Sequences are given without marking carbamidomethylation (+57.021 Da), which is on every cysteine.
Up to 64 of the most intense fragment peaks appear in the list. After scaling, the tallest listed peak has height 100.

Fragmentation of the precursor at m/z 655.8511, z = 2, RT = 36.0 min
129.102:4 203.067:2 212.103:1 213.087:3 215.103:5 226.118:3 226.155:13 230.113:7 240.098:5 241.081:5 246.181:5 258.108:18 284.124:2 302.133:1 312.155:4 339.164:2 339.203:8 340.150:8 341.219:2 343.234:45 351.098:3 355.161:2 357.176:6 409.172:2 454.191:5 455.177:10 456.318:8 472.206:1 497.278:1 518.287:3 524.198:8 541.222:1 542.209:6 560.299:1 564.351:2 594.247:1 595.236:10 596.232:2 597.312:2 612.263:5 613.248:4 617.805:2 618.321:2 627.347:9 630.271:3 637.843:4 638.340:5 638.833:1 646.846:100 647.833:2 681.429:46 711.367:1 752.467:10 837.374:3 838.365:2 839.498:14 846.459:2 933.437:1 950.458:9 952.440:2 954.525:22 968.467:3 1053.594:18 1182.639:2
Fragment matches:
m/z 246.181: y2 +KV
m/z 343.234: y3 +P
m/z 456.318: y4 +L
m/z 681.429: y6 +PQ
m/z 341.219: y6 2+
m/z 752.467: y7 +A
m/z 839.498: y8 +S
m/z 954.525: y9 +D
m/z 1053.594: y10 +V
m/z 1182.639: y11 +E
m/z 258.108: b2 +QE
m/z 357.176: b3 +V
m/z 472.206: b4 +D
m/z 630.271: b6 +SA
m/z 968.467: b9 +PQL
m/z 597.312: b11 2+ +PK
m/z 240.098: b2-H2O
m/z 241.081: b2-NH3
m/z 339.164: b3-H2O
m/z 340.150: b3-NH3
m/z 454.191: b4-H2O
m/z 455.177: b4-NH3
m/z 541.222: b5-H2O
m/z 542.209: b5-NH3
m/z 612.263: b6-H2O
m/z 613.248: b6-NH3
m/z 837.374: b8-H2O
m/z 838.365: b8-NH3
m/z 950.458: b9-H2O
m/z 230.113: a2
m/z 646.846: precursor-H2O 2+
m/z 203.067: DS internal
m/z 215.103: VD internal
m/z 226.118: PQ internal
m/z 226.155: PK internal
m/z 284.124: VDS-H2O internal
m/z 302.133: VDS internal
m/z 339.203: PQL internal
m/z 564.351: PQLPK internal
Putative peptide: QEVDSAPQLPKV
Conf.: very high
Modifications: none; Formula: C57H95N15O20; Calculated mass: 1309.6878 Da; Precursor error: -0.1 ppm; Explained intensity: 84%; Precursor neutral mass: 1309.688 Da; Stretches of unproven order: P7-Q8

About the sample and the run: Fragment ions were generated by HCD. Sample: chemically synthesised peptides.